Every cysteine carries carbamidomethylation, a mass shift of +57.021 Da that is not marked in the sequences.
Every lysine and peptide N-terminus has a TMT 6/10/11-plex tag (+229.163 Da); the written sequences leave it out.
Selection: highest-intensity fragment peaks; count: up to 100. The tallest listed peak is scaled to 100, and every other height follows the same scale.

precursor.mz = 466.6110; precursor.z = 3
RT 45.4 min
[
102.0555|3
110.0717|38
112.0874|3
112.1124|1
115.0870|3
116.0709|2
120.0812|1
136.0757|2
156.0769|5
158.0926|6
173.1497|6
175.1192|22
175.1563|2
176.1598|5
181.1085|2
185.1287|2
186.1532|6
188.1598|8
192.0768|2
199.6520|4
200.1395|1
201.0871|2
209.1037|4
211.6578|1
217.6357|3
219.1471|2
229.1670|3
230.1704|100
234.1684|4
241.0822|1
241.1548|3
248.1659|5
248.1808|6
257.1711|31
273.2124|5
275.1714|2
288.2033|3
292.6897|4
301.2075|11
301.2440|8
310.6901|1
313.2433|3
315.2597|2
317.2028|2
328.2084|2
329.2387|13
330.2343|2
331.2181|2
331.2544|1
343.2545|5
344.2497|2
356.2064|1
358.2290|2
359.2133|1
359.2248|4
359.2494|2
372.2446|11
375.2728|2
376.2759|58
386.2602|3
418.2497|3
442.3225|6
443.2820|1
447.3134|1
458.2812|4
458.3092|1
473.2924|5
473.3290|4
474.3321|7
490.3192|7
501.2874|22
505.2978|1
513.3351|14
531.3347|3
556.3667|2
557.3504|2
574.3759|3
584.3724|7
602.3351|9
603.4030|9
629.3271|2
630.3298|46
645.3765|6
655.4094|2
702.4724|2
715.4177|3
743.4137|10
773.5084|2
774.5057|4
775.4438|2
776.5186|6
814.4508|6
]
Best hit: AAEELAAHK
Est. probability: 0.99
Share of listed intensity explained: 62% | Backbone bonds with an ion: 8 of 8 | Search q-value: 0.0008 | Neutral mass: 1396.811 Da | Residues whose order the peaks leave open: none
Explained peaks: 376.2759 -> y1, 513.3351 -> y2, 257.1711 -> y2^2, 584.3724 -> y3, 292.6897 -> y3^2, 655.4094 -> y4, 328.2084 -> y4^2, 301.2075 -> b1, 372.2446 -> b2, 501.2874 -> b3, 630.3298 -> b4, 743.4137 -> b5, 814.4508 -> b6, 359.2494 -> y1-17, 273.2124 -> a1, 344.2497 -> a2, 473.2924 -> a3, 602.3351 -> a4, 715.4177 -> a5, 181.1085 -> int AH-28, 185.1287 -> int LA, 201.0871 -> int AE, 209.1037 -> int AH, 102.0555 -> imm. E, 110.0717 -> imm. H, 230.1704 -> tag ion

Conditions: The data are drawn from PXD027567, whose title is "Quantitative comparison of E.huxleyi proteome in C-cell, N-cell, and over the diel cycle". Organism of origin: Emiliania huxleyi. Protease for the digest: trypsin. Acquisition: HCD on Q Exactive HF.